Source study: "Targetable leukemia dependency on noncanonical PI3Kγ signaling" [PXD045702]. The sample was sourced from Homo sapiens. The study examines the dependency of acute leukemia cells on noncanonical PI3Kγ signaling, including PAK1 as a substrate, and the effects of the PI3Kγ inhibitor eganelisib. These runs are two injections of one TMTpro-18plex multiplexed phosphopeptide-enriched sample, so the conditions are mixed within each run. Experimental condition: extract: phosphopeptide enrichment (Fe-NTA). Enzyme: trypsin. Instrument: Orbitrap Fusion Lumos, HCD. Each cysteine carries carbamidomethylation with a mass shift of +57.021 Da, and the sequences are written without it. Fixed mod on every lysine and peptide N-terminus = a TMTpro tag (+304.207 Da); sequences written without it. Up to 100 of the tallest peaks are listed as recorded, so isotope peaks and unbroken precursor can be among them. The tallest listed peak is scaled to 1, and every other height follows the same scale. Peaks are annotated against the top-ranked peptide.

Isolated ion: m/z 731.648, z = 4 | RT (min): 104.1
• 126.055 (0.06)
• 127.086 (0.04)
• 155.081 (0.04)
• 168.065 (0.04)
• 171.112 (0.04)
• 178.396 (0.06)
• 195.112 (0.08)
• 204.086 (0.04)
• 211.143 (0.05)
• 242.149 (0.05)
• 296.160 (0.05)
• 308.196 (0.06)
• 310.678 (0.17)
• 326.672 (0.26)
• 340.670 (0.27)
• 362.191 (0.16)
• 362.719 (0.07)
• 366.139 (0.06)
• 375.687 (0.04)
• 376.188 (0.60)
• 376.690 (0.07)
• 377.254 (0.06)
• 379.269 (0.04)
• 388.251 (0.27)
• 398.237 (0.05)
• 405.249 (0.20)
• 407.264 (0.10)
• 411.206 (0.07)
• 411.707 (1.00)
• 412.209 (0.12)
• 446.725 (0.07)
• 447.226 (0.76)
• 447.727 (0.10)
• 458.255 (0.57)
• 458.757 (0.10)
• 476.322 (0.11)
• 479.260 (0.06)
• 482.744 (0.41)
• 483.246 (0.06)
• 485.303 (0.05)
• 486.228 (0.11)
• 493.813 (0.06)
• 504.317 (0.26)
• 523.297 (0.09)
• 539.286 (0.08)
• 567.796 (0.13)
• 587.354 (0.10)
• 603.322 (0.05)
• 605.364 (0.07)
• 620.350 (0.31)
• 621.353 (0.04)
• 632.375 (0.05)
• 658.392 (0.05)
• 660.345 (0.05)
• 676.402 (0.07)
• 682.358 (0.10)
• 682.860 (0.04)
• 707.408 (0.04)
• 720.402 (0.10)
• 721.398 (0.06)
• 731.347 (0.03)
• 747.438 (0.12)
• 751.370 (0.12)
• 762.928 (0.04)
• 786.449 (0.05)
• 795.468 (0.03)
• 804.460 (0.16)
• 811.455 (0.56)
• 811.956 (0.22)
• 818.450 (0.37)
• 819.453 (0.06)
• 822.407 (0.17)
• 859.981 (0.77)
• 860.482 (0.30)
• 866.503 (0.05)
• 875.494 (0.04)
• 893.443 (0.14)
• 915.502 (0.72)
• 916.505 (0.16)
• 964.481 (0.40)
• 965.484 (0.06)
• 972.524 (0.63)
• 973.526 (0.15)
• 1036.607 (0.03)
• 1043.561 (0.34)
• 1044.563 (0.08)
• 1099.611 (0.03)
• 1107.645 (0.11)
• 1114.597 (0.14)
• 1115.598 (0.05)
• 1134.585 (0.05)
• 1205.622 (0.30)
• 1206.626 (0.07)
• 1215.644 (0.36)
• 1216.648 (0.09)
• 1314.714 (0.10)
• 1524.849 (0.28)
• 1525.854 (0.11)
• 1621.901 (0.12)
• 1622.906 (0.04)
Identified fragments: 523.30 (y5); 620.35 (y6); 310.68 (y6²⁺); 818.45 (y8); 915.50 (y9); 458.26 (y9²⁺); 972.52 (y10); 1043.56 (y11); 1114.60 (y12); 1215.64 (y13); 1314.71 (y14); 1524.85 (y16); 762.93 (y16²⁺); 1621.90 (y17); 811.46 (y17²⁺); 859.98 (y18²⁺); 486.23 (b1); 751.37 (b4); 822.41 (b5); 893.44 (b6); 964.48 (b7); 1134.59 (b9); 1205.62 (b10); 603.32 (y6-NH3); 485.30 (b2-H3PO4); 795.47 (b6-H3PO4); 866.50 (b7-H3PO4); 1036.61 (b9-H3PO4); 1107.65 (b10-H3PO4); 127.09 (int. GP-CO); 155.08 (int. GP); 171.11 (int. LG); 195.11 (int. PP); 211.14 (int. PL); 242.15 (int. ALG); 296.16 (int. PPT); 308.20 (int. PPL); 405.25 (int. PPPL); 407.26 (int. PPLV); 479.26 (int. PPAAAA); 504.32 (int. PPPLV); 605.36 (int. PPPLVT); 458.76 (y9²⁺ isotope); 621.35 (y6 isotope); 811.96 (y17²⁺ isotope); 819.45 (y8 isotope); 860.48 (y18²⁺ isotope); 916.51 (y9 isotope); 965.48 (b7 isotope); 973.53 (y10 isotope); 1044.56 (y11 isotope); 1115.60 (y12 isotope); 1206.63 (b10 isotope); 1216.65 (y13 isotope); 1525.85 (y16 isotope); 1622.91 (y17 isotope)
Likeliest peptide: T[Phospho]PPAAAALGAPPPLVTAAGPPTPPGPPR
P(correct): 99%
Modifications: phosphorylation on T1 | Calculated monoisotopic mass: 2922.5693 Da | Share of listed intensity explained: 61% | Cleavages seen: 18 of 27 | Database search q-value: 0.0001 | Source protein: Fibrosin-1-like protein (FBRSL1, Q9HCM7) | Residues: 989-1016 | Organism: Homo sapiens | Neutral mass: 2922.563 Da